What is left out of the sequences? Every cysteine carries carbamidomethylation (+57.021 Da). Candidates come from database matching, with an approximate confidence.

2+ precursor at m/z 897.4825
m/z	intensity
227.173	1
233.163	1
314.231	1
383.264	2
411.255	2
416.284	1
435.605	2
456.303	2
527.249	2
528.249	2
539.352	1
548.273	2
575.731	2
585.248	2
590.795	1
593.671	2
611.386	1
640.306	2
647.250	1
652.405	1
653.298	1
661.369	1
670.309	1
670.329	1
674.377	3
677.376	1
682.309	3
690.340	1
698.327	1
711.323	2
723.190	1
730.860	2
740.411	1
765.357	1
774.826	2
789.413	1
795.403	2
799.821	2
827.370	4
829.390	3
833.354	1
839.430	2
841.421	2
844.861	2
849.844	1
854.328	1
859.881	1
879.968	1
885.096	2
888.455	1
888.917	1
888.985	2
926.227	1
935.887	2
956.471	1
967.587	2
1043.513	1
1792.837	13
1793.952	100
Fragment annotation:
  416.284 y4
  967.587 y9
  674.377 y12²⁺
  698.327 b6
  827.370 b7
  640.306 b11²⁺
  670.329 a6
  1793.952 precursor
Proposed peptides:
1. FAIDHNEPQLNVIVGK [fairly confident]
Modified residues: none; Theoretical neutral mass: 1792.9472 Da; Precursor error: +1.8 ppm; Explained intensity: 56%; Cleavages seen: 5 of 15; Source protein: Endonuclease NBR9 (NBR9, Q08954); Protein positions: 117-132; Organism: Saccharomyces cerevisiae; Precursor neutral mass: 1792.950 Da; Order taken from the database: F1-D4, H5-N6, P8-N11, I13-K16

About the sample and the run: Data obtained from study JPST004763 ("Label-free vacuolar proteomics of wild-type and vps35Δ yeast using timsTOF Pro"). Sample: Saccharomyces cerevisiae. Conditions of this sample: strain: BY4741; material: isolated vacuoles; genotype: vps35 deletion; time: stationary phase. Digest: trypsin. What were the spectra measured on? timsTOF Pro.